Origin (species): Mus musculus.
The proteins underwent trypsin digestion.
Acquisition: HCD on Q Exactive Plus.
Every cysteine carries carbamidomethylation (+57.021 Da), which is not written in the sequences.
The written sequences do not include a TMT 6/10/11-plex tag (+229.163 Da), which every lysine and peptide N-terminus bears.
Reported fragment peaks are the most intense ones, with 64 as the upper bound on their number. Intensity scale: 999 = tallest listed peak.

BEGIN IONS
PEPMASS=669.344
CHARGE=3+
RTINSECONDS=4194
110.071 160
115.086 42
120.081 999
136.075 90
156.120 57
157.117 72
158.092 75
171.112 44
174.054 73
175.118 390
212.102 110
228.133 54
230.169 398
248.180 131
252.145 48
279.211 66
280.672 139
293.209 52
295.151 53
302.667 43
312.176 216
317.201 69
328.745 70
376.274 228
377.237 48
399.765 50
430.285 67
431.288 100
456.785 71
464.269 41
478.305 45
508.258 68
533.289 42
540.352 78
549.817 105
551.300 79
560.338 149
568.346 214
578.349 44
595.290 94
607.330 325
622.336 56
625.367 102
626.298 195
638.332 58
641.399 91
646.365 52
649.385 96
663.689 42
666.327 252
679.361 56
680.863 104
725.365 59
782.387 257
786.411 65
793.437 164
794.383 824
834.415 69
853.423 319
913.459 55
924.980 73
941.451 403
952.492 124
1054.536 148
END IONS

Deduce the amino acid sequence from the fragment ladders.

The precursor m/z of 669.344 at charge 3+ translates to a neutral mass of 2005.010 Da.

y ladder, read from the C-terminal end, beginning with water plus a proton (19.018):
y1 175.118: +156.100 = R
y2 312.176: +137.058 = H
y ion 626.298: +314.122 = a gap consistent with Q + W
y ion 725.365: +99.067 = V
y ion 782.387: +57.022 = G
y ion 853.423: +71.036 = A
y ion 952.492: +99.069 = V
Spacing between the final y ion and MH+: 1053.53 = a gap that this step does not resolve

b ions read from the N-terminal end; the starting point is a proton (1.007):
b1 377.237: +376.230 = F with the terminal +229.16
b2 464.269: +87.032 = S
b3 551.300: +87.031 = S
b4 622.336: +71.036 = A
b5 679.361: +57.025 = G
b6 794.383: +115.022 = D
b7 941.451: +147.068 = F
b8 1054.536: +113.085 = L/I

Reading, N- to C-terminus: FSSAGDFLVAGV[314.122 Da]HR (unresolved stretches are given as masses). Read L as L or I.

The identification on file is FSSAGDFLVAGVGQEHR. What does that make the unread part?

GQE weighs 314.123, for the gap of 314.122.
Its calculated mass is 2005.022 Da, and the precursor gives 2005.010.

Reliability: very strong, 99%
Identified fragments:
mz,ion
110.071,imm(H)
120.081,imm(F)
158.092,y1-NH3
171.112,internal-VA
175.118,y1
228.133,internal-VAG
230.169,intact tag
295.151,y2-NH3
312.176,y2
377.237,b1
464.269,b2
533.289,y10^2
551.300,b3
622.336,b4
626.298,y5
679.361,b5
725.365,y6
782.387,y7
794.383,b6
853.423,y8
913.459,a7
941.451,b7
952.492,y9
1054.536,b8